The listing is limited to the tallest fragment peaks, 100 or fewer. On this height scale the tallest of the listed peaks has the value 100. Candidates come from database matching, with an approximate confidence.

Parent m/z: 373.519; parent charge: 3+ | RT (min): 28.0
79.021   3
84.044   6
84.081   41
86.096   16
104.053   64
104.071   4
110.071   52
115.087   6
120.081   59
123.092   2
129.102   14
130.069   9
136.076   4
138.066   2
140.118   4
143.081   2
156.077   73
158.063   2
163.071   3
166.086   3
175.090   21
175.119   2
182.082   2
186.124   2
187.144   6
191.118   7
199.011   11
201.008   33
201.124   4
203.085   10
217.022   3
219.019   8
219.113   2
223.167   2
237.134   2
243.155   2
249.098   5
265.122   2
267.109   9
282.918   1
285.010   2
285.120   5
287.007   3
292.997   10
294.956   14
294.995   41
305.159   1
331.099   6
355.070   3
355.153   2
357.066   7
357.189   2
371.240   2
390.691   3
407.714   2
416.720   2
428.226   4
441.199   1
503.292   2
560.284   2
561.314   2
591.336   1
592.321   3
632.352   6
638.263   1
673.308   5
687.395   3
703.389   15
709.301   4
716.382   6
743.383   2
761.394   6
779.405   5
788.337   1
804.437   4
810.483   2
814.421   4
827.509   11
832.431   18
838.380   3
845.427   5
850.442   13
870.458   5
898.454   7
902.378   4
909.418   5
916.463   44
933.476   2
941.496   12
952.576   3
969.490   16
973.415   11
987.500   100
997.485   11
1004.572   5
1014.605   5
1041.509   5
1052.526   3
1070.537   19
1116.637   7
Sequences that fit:
1. MAAERFKEH - 99%
Mods: none; Chemical formula: C48H75N15O14S; Intensity explained: 54%; Cleavages seen: 7 of 8; Protein's organism: Homo sapiens; Observed mass: 1117.535 Da
Assignments:
ion	m/z
immonium E-H2O	84.044
immonium K-NH3	84.081
immonium M	104.053
immonium H	110.071
AA-CO internal	115.087
immonium F	120.081
y1-H2O	138.066
AA internal	143.081
y1	156.077
a2	175.090
b2	203.085
y2-H2O	267.109
y2	285.120
AER internal	357.189
AAER internal	428.226
y4	560.284
ERFK internal	561.314
y5	716.382
y6	845.427
y7-H2O	898.454
y7	916.463
y8-H2O	969.490
y8	987.500

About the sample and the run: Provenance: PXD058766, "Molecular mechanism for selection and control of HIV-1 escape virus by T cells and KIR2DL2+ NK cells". Organisms in this study: Homo sapiens and Human immunodeficiency virus 1. The sample: strain: CD4.221-C*12:02; material: B lymphoblastoid cells; treatment: HIV-1 NL4-3 PolV472A infection; genotype: virus Pol V472A mutant; time: 3 days post infection; extract: HLA class I peptides (W6/32 immunoprecipitation); fraction: even fraction pool. A protease was not used on the sample before the peptides were measured. Instrument of acquisition: Q Exactive HF.